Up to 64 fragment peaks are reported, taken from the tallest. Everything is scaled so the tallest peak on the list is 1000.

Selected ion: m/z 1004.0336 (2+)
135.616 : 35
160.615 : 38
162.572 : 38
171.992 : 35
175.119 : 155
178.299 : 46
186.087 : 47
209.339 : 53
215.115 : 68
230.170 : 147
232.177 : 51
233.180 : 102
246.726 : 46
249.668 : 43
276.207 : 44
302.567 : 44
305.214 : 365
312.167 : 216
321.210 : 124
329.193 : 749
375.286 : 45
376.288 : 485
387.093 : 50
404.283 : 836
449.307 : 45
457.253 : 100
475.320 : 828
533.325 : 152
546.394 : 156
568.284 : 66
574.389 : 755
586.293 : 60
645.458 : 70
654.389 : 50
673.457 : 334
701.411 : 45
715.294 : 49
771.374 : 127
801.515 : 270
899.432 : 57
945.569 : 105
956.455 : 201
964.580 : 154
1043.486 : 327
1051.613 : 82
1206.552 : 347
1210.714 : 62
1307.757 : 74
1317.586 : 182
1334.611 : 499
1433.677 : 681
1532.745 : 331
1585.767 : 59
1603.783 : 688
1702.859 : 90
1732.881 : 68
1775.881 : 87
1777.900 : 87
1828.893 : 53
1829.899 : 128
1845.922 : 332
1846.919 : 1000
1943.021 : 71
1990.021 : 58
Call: (+304.21)-VAVVQYSGQGQQ(+0.98)QPGR - moderate, 80%; alternatively (+304.21)-VAVVQYSGQGQ(+0.98)QQPGR - very weak, 10%; alternatively (+304.21)-VAVVQYSGQGQQQ(+0.98)PGR - very weak, 5%
Source protein: Collagen alpha-1(VI) chain (Col6a1, Q04857)
Position in protein: 870-885
Observed mass: 2006.053 Da
Explained peaks, assuming the first:
175.119 y1
186.087 internal-GQ
215.115 y2-NH3
305.214 intact tag
312.167 y3-NH3
329.193 y3
376.288 a1
404.283 b1
457.253 y4
475.320 b2
546.394 a3
574.389 b3
586.293 y5
645.458 a4
673.457 b4
771.374 y7
801.515 b5
899.432 y8
956.455 y9
964.580 b6
1043.486 y10
1051.613 b7
1206.552 y11
1317.586 y12-NH3
1334.611 y12
1433.677 y13
1532.745 y14
1585.767 y15-H2O
1603.783 y15

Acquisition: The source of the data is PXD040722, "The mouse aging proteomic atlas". Sample origin: Mus musculus. Peptides were generated by digestion with trypsin. MS used: Orbitrap Fusion Lumos.